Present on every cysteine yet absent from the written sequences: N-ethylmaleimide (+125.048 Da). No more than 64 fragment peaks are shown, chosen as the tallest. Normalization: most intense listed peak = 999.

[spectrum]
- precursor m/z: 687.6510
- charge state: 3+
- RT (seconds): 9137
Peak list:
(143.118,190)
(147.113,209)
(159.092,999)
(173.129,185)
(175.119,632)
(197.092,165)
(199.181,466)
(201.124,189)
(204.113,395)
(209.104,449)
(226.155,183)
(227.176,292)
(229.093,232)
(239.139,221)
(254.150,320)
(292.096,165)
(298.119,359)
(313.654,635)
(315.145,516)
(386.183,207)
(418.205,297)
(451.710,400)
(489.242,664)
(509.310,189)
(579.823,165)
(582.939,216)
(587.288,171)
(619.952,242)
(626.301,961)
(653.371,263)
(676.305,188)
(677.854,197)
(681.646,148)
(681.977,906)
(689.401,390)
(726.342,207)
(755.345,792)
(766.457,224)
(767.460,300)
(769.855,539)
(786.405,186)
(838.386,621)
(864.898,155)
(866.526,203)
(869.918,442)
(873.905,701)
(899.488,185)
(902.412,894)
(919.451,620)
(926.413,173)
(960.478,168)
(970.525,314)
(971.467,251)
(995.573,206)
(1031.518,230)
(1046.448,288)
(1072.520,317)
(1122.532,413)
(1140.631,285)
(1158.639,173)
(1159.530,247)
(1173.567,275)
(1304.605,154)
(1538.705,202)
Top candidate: WQAHSFMTGLFEHANER (99%)
Molecular formula: C92H129N27O26S | Calculated monoisotopic mass: 2059.9323 Da | Precursor error: -0.5 ppm | Share of listed intensity explained: 58% | Bonds covered: 14 of 16 | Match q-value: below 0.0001 | Protein's organism: Drosophila melanogaster | Observed mass: 2059.931 Da | Order not shown by the fragments: W1-Q2, N15-E16
Annotated peaks: 175.12 [y1], 418.21 [y3], 489.24 [y4], 626.30 [y5], 313.65 [y5(2+)], 755.35 [y6], 902.41 [y7], 451.71 [y7(2+)], 1072.52 [y9], 1173.57 [y10], 587.29 [y10(2+)], 1304.61 [y11], 726.34 [y12(2+)], 1538.71 [y13], 769.86 [y13(2+)], 838.39 [y14(2+)], 873.91 [y15(2+)], 582.94 [y15(3+)], 315.15 [b2], 386.18 [b3], 1046.45 [b9], 1159.53 [b10], 864.90 [y15-H2O(2+)], 298.12 [b2-NH3], 681.65 [p-H2O(3+)], 681.98 [p-NH3(3+)], 209.10 [int. AH], 159.09 [Imm-W]

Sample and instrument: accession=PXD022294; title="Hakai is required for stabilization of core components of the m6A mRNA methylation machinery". Sample from Drosophila melanogaster. Sample details: strain: S2R+; material: cells; genotype: control knockdown (lacZ dsRNA). The peptides come from proteins digested with trypsin. The spectra come from Q Exactive Plus, and fragmentation was by HCD.